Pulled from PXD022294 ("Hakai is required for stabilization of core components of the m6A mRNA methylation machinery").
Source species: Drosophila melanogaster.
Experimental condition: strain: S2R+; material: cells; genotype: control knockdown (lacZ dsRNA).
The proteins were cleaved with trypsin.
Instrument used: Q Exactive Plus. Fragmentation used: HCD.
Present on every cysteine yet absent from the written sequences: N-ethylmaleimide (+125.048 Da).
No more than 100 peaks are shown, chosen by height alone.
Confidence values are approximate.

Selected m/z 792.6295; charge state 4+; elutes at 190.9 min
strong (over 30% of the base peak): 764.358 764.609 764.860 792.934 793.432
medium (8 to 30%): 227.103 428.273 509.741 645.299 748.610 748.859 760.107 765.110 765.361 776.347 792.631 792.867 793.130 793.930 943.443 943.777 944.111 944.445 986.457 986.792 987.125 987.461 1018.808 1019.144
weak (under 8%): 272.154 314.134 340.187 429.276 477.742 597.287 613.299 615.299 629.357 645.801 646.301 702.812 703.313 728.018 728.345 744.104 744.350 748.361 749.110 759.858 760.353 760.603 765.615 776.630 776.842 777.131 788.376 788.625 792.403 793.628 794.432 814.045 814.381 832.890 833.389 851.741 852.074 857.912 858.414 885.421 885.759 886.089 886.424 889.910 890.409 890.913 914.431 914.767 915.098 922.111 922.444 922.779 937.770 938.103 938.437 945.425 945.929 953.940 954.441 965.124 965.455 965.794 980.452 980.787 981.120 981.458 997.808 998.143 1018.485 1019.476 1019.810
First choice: LPESSTIEEFKQNLFDGVDM(ox)VNDDPRR (0.99)
Modifications: oxidation on M20
Mass error: +0.4 ppm
Matched intensity: 55%
Backbone bonds with an ion: 16 of 26
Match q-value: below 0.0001
Ion assignments: y26^4 13C at 764.609 | y26^4 13C2 at 764.860 | y26^4 at 764.358 | y24^3 13C at 943.777 | y24^3 at 943.443 | p^4 at 792.631 | y26^4 13C3 at 765.110 | y13^2 at 776.347 | y3 at 428.273 | y11^2 at 645.299 | y26^3 13C at 1019.144 | y24^3 13C2 at 944.111 | y26^3 at 1018.808 | internal PE at 227.103 | y8^2 at 509.741 | y24^3 13C3 at 944.445 | y13-CH4SO^2 at 744.350 | y11^2 13C at 645.801 | y16^2 at 953.940 | y26^3 13C2 at 1019.476 | y15^2 13C at 890.409 | y15^2 at 889.910 | y21^3 13C at 852.074 | y20^3 13C at 814.381 | y23^3 13C at 914.767 | y23^3 at 914.431 | y16^2 13C at 954.441 | y12^2 at 702.812 | y14^2 at 832.890 | y18^3 at 728.018 | y26^3 13C3 at 1019.810 | p-CH4SO^4 at 776.630 | y14^2 13C at 833.389 | y23^3 13C2 at 915.098 | y21^3 at 851.741 | y22^3 13C at 885.759 | y4^2 at 272.154 | b3 at 340.187 | y11-CH4SO^2 at 613.299 | p-NH3^4 13C at 788.625 | y22^3 at 885.421 | p-NH3^4 at 788.376 | y18^3 13C at 728.345 | y20^3 at 814.045 | internal PES at 314.134 | b6 at 615.299 | y12^2 13C at 703.313 | b6-H2O at 597.287 | y22^3 13C3 at 886.424 | y3 13C at 429.276 | y16-NH3^2 at 945.425 | y15-CH4SO^2 13C at 858.414 | y11^2 13C2 at 646.301 | y16-NH3^2 13C at 945.929 | y8-CH4SO^2 at 477.742 | y22^3 13C2 at 886.089 | y15-CH4SO^2 at 857.912 | y15^2 13C2 at 890.913